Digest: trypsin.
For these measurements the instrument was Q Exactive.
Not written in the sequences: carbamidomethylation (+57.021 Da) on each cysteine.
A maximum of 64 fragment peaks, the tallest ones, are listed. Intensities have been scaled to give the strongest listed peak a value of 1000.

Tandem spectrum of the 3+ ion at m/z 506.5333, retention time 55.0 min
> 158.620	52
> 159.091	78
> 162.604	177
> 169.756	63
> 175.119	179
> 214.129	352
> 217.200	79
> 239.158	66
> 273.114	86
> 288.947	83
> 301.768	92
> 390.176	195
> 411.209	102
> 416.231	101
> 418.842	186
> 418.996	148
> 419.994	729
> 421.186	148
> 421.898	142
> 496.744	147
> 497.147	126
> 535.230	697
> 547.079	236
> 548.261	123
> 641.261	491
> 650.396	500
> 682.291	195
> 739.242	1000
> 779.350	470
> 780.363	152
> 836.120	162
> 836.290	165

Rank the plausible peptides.
RGS(ph)QDDPFNMDR
P(correct): 99%

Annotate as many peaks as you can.
175.119	y1
421.186	y3
535.230	y4
682.291	y5
779.350	y6
390.176	y6++
214.129	b2
739.242	b6
836.290	b7
411.209	b4-H3PO4
641.261	b6-H3PO4

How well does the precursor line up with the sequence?
The theoretical value, m/z 506.5328, yields a relative error of +1.0 ppm.

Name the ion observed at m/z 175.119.
The ion observed at m/z 175.119 is y1. It represents the last residue (R), charge 1+.

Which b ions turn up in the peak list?
b2, b6 and b7.

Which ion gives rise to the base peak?
m/z 739.242 represents b6, namely the first 6 residues (RGSQDD), charge 1+.